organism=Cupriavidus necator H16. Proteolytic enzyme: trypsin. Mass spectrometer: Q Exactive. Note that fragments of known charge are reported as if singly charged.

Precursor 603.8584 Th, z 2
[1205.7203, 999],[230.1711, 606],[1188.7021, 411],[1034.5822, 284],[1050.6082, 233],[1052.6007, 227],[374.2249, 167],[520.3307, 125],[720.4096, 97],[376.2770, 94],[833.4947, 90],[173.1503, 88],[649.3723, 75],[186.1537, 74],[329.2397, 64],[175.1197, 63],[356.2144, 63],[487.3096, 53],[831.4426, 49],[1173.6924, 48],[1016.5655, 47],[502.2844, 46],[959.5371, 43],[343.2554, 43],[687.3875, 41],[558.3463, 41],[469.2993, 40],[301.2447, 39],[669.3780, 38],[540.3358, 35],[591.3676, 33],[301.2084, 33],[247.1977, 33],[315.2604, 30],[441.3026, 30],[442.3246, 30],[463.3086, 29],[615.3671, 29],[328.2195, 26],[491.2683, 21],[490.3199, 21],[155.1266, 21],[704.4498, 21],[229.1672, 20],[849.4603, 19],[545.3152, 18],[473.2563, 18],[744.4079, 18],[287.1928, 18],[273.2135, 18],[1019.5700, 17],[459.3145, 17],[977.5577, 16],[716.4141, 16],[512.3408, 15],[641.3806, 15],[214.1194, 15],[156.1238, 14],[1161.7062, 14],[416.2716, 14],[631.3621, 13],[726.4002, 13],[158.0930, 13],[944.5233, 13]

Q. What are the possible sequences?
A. [TMT6plex]-GSLEQSK[TMT6plex]
Certainty: confident, 99%

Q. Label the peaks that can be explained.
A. 376.2770 (y1), 463.3086 (y2), 591.3676 (y3), 720.4096 (y4), 833.4947 (y5), 287.1928 (b1), 374.2249 (b2), 487.3096 (b3), 744.4079 (b5), 831.4426 (b6), 356.2144 (b2-H2O), 469.2993 (b3-H2O), 726.4002 (b5-H2O), 459.3145 (a3), 716.4141 (a5), 230.1711 (intact tag)